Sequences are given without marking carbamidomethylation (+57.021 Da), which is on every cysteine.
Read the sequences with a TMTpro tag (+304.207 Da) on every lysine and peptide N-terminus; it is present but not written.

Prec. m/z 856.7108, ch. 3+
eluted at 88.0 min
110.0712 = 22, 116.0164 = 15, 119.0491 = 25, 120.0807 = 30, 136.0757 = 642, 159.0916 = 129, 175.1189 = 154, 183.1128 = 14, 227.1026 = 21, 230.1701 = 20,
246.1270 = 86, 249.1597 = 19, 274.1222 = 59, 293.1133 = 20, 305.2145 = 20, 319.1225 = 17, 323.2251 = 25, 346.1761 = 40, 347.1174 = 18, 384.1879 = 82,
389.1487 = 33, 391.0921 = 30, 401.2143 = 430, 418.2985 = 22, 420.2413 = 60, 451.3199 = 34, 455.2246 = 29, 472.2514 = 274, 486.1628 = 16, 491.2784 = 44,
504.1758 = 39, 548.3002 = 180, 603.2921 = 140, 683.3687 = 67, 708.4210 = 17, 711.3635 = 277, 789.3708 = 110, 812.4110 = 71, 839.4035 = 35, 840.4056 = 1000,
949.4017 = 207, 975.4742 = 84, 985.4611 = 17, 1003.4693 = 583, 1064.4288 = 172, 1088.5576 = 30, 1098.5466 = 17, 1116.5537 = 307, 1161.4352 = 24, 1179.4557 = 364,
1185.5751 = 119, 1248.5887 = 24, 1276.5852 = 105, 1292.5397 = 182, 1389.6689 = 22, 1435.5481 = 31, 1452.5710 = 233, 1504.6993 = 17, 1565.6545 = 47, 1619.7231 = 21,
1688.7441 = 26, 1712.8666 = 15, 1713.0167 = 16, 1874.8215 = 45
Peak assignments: y1 +R (175.12), y3 +PE (401.21), y4 +A (472.25), y5 +M (603.29), y6 +W (789.37), y7 +C (949.40), y8 +D (1064.43), y9 +D (1179.46), y10 +I (1292.54), y11 +C (1452.57), y12 +L (1565.65), b1 +D (420.24), b2 +A (491.28), b3 +G (548.30), b4 +Y (711.36), b5 +E (840.41), b6 +Y (1003.47), b7 +L (1116.55), b8 +C (1276.59), b9 +I (1389.67), b10 +D (1504.70), b11 +D (1619.72), y3-NH3 (384.19), y4-NH3 (455.22), y9-H2O (1161.44), y11-NH3 (1435.55), b6-H2O (985.46), b7-H2O (1098.55), a4 (683.37), a5 (812.41), a6 (975.47), a7 (1088.56), a8 (1248.59), int(PE) (227.10), int(LC-CO) (246.13), int(LC) (274.12), int(YE) (293.11), int(CW-CO) (319.12), int(CW) (347.12), int(CID) (389.15), int(DDC) (391.09), int(CIDD) (504.18), Y immonium (136.08), W immonium (159.09), intact tag (305.21)
Assignment: DAGYEYLCIDDCWMAPER
Est. probability: 99%
Modified residues: only the fixed ones | Molecular formula: C105[13C]7H163N25[15N]2O36S3 | Calculated mass: 2567.1092 Da | Precursor error: +0.5 ppm | Explained intensity: 92% | Cleavages seen: 16 of 17 | Protein: Alpha-galactosidase (Gla, A0ABK0LNX9) | Measured neutral mass: 2567.111 Da

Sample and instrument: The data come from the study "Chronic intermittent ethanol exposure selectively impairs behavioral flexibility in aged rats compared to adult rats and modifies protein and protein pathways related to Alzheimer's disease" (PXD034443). The sample under study is from Rattus norvegicus. Recorded for this sample: material: hippocampus; time: young adult (8 weeks old at start); tmt mix: ethanol gavage and water gavage rats; fraction: 14. Proteins were proteolysed with trypsin. The mass spectrometer was Q Exactive HF.